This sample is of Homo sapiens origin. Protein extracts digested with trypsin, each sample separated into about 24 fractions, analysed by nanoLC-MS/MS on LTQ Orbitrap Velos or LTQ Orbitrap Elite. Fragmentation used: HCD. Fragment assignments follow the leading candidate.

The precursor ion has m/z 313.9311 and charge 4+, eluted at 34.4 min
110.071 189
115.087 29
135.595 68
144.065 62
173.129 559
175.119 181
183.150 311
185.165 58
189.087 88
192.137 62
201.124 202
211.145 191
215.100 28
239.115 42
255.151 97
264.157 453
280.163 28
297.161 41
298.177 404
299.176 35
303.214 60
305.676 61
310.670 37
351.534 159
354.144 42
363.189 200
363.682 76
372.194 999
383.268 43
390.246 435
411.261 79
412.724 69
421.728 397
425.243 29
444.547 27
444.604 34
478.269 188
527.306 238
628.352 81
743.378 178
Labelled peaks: y1 +R at 175.12; y2 +K at 303.21; y3 +S at 390.25; y4 +H at 527.31; y4++ at 264.16; y5 +T at 628.35; y6 +D at 743.38; y6++ at 372.19; y7++ +V at 421.73; y8++ +L at 478.27; y9+++ +P at 351.53; b2 +SL at 201.12; b3 +P at 298.18; b4 +L at 411.26; y4-H2O++ at 255.15; y5-H2O++ at 305.68; y6-H2O++ at 363.19; y6-NH3++ at 363.68; y7-H2O++ at 412.72; b3-H2O at 280.16; a2 at 173.13; a4 at 383.27; int. LP-CO at 183.15; int. LP at 211.15; int. TH at 239.12; int. PLVD at 425.24; imm(H) at 110.07
Best candidate: SLPLVDTHSKR
Probability correct: 99%
Could also be: none in contention
Chemical formula: C54H93N17O17
Monoisotopic mass: 1251.6935 Da
Mass error: +1.4 ppm
Explained intensity: 91%
Bond coverage: 9 of 10
Protein match: Vimentin (VIM, P08670)
Residues: 430-440